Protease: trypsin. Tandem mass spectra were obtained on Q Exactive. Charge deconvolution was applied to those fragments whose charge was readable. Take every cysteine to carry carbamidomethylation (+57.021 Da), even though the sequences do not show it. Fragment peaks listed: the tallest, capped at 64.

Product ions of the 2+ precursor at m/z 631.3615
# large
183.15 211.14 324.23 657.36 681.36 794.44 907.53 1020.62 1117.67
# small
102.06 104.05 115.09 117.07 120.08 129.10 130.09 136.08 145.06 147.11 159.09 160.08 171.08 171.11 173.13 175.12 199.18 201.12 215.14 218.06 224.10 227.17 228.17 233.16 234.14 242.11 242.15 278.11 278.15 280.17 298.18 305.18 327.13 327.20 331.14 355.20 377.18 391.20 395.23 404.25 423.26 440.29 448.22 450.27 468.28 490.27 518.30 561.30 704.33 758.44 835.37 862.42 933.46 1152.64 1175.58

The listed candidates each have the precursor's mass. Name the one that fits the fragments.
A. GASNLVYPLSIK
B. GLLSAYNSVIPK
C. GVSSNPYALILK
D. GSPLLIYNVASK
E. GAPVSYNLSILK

Option D. Ion matches (b and y): 1 for A, 2 for B, 1 for C, 14 for D and 1 for E.

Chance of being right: 99%
Peaks accounted for:
y1 +K: 147.11
y2 +S: 234.14
y3 +A: 305.18
y4 +V: 404.25
y5 +N: 518.30
y6 +Y: 681.36
y7 +I: 794.44
y8 +L: 907.53
y9 +L: 1020.62
y10 +P: 1117.67
b2 +GS: 145.06
b3 +P: 242.11
b4 +L: 355.20
b5 +L: 468.28
y1-18: 129.10
y1-17: 130.09
b3-18: 224.10
b5-18: 450.27
a2: 117.07
a4: 327.20
a5: 440.29
int. VA: 171.11
int. PL-28: 183.15
int. LL-28: 199.18
int. PL: 211.14
int. LL: 227.17
int. YN: 278.11
int. SPL-18: 280.17
int. SPL: 298.18
int. PLL: 324.23
int. YNV: 377.18
int. IYN: 391.20
int. YNVA: 448.22
int. IYNV: 490.27
Imm-Y: 136.08